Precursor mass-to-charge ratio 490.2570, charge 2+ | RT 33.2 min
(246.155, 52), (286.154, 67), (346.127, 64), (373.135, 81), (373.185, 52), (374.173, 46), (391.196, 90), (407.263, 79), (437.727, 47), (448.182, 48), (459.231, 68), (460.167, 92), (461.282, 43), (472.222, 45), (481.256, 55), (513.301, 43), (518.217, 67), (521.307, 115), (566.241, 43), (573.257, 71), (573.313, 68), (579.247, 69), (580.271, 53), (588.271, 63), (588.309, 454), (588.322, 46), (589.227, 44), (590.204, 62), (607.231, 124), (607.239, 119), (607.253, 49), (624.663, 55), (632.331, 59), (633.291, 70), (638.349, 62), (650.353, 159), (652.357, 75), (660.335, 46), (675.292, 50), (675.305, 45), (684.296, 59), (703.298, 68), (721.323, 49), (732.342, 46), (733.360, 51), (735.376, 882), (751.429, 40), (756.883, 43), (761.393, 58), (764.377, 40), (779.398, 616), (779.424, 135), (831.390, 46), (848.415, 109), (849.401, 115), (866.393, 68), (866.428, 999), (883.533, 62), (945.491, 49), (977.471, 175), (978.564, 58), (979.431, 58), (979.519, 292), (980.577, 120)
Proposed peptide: ISEENFLK
How sure: 99%
Modified residues: none
Theoretical neutral mass: 978.5022 Da
Share of listed intensity explained: 42%
Bond coverage: 5 of 7
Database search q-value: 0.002
Precursor neutral mass: 978.499 Da
Residues whose order the peaks leave open: F6-K8
Ion assignments: 407.263 [y3] | 521.307 [y4] | 650.353 [y5] | 779.398 [y6] | 866.428 [y7] | 573.257 [b5] | 632.331 [y5-H2O] | 761.393 [y6-H2O] | 848.415 [y7-H2O] | 849.401 [y7-NH3] | 703.298 [b6-NH3] | 481.256 [p-H2O^2] | 979.519 [p] | 346.127 [int. SEE] | 373.135 [int. EEN] | 460.167 [int. SEEN]

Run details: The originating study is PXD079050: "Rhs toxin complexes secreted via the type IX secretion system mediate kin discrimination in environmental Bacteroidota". Species: Chryseobacterium nematophagum. The sample: material: culture supernatant (secreted proteins); time: overnight culture; extract: TCA precipitation. Digestion: trypsin. Instrument = timsTOF HT.